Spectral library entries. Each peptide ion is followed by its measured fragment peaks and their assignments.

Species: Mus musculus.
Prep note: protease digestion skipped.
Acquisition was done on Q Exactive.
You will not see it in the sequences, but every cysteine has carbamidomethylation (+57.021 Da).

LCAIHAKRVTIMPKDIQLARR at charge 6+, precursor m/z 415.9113
```
  104.053 ... 8 [immonium M]
  110.071 ... 25 [immonium H]
  115.087 ... 9
  120.081 ... 27
  129.102 ... 53
  136.076 ... 17
  143.081 ... 8
  156.076 ... 12
  157.133 ... 10
  204.080 ... 7
  214.118 ... 7
  216.122 ... 17
  490.781 ... 10
  566.335 ... 12 [y14(3+)]
  584.286 ... 10
  655.327 ... 17
  756.482 ... 24 [y6]
  768.403 ... 13
  830.818 ... 8
  839.437 ... 27
  871.508 ... 38 [y7]
  910.487 ... 33
  981.055 ... 23
  981.527 ... 65
  999.599 ... 7 [y8]
  1073.640 ... 16 [y18(2+)]
  1091.624 ... 8
  1096.655 ... 61 [y9]
  1137.609 ... 9
  1150.651 ... 11 [b10]
  1204.704 ... 12
  1281.686 ... 9
  1818.031 ... 18
  1889.070 ... 53
  1896.130 ... 24 [y16]
  2033.164 ... 79
  2217.309 ... 19 [y19]
  2360.317 ... 48 [y20-17]
  2377.338 ... 100 [y20]
  2493.411 ... 8
```
Match confidence: high, 99%

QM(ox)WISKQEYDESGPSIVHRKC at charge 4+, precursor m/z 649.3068
```
  101.068 ... 9
  102.055 ... 10 [immonium E]
  110.071 ... 11 [immonium H]
  120.081 ... 20
  129.102 ... 33
  136.076 ... 22 [immonium Y]
  159.091 ... 25 [immonium W]
  167.081 ... 10
  195.076 ... 19
  203.102 ... 14
  231.097 ... 13
  259.073 ... 12 [b2-17]
  270.144 ... 17
  445.154 ... 17 [b3-17]
  600.301 ... 33 [y4]
  699.373 ... 32 [y5]
  996.540 ... 20 [y8]
  1053.561 ... 25 [y9]
  1140.596 ... 33 [y10]
  1251.629 ... 12 [y11-18]
  1269.621 ... 27 [y11]
  1289.603 ... 10
  1384.639 ... 42
  1547.736 ... 39 [y13]
  1549.723 ... 10
  1658.748 ... 9 [y14-18]
  1676.765 ... 27 [y14]
  1765.770 ... 13
  1786.807 ... 12 [y15-18]
  1787.798 ... 18 [y15-17]
  1804.826 ... 14 [y15]
  1838.819 ... 56
  2001.913 ... 15 [y17-18]
  2019.950 ... 58 [y17]
  2133.022 ... 21 [y18]
  2302.096 ... 13 [y19-17]
  2319.121 ... 25 [y19]
  2512.191 ... 18
  2559.174 ... 25
  2576.206 ... 100
```
Match confidence: high, 99%